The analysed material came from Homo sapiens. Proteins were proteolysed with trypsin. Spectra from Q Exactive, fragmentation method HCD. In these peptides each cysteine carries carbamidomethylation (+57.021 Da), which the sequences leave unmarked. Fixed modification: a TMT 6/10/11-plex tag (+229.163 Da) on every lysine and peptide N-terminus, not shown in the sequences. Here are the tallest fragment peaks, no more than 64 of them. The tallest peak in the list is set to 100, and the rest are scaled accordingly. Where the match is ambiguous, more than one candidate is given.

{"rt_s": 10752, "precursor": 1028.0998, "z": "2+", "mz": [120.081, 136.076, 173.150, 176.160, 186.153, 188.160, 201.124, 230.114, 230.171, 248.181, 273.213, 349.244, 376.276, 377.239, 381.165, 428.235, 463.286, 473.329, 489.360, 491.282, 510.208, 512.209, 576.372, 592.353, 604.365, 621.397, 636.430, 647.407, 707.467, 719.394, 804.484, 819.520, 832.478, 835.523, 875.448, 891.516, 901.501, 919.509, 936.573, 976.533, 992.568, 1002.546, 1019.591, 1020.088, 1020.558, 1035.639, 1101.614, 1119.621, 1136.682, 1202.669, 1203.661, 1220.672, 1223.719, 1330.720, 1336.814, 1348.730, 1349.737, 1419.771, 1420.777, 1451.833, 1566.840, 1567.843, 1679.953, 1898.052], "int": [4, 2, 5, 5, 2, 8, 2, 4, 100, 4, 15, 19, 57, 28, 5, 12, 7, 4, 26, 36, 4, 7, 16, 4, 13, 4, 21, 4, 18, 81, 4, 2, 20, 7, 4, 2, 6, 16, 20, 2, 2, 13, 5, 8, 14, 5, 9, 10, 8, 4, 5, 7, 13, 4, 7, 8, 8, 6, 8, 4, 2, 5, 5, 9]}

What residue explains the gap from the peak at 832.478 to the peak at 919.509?
The residue mass of serine (S) is 87.032, which matches the gap of 87.031.

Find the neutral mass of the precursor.
By the relation M = (m/z − 1.00728) × 2, M is 2054.185 Da.

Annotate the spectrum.
y1 +K (376.276) | y2 +L (489.360) | y3 +F (636.430) | y4 +A (707.467) | y5 +Q (835.523) | y6 +T (936.573) | y7 +V (1035.639) | y8 +T (1136.682) | y9 +S (1223.719) | y10 +L (1336.814) | y11 +D (1451.833) | b1 +F (377.239) | b2 +N (491.282) | b3 +L (604.365) | b4 +D (719.394) | b5 +L (832.478) | b6 +S (919.509) | b7 +T (1020.558) | b8 +V (1119.621) | b9 +T (1220.672) | b10 +Q (1348.730) | b11 +A (1419.771) | b12 +F (1566.840) | b6-H2O (901.501) | b7-H2O (1002.546) | b8-H2O (1101.614) | b9-H2O (1202.669) | b10-H2O (1330.720) | a1 (349.244) | a2 (463.286) | a3 (576.372) | a5 (804.484) | a6 (891.516) | a7 (992.568) | p-NH3^2 (1019.591) | LS internal (201.124) | TQ internal (230.114) | imm F (120.081) | tag ion (230.171) | p-NH3^2 13C (1020.088) | b10 13C (1349.737) | b11 13C (1420.777)

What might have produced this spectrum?
* FNLDLSTVTQAFLK (0.99)

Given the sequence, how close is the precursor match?
With a calculated m/z of 1028.0982, the error comes to +1.6 ppm.

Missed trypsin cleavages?
No, none.

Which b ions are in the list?
b1, b2, b3, b4, b5, b6, b7, b8, b9, b10, b11 and b12.